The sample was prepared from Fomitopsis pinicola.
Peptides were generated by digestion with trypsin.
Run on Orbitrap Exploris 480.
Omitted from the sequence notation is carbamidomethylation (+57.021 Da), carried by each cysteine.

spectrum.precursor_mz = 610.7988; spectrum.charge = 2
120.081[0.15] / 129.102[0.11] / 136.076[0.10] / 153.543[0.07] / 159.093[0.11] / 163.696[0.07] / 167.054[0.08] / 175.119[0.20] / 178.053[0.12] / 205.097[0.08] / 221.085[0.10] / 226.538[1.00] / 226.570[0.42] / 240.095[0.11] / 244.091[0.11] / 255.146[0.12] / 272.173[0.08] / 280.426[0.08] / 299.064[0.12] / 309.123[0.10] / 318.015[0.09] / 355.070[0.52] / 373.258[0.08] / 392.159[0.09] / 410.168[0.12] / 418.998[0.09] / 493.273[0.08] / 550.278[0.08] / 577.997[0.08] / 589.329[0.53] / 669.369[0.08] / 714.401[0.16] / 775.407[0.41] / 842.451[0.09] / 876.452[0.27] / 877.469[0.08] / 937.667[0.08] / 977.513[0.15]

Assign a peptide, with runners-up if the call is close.
ENTTWSEVVR
Chance of being right: 99%
Other possibilities: none

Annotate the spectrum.
175.119 [y1]; 373.258 [y3]; 589.329 [y5]; 775.407 [y6]; 876.452 [y7]; 977.513 [y8]; 244.091 [b2]; 159.093 [immonium W]

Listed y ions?
y1, y3, y5, y6, y7 and y8.

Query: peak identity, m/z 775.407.
m/z 775.407 is y6: the last 6 residues (WSEVVR), charge 1+.

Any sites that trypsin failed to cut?
There are none.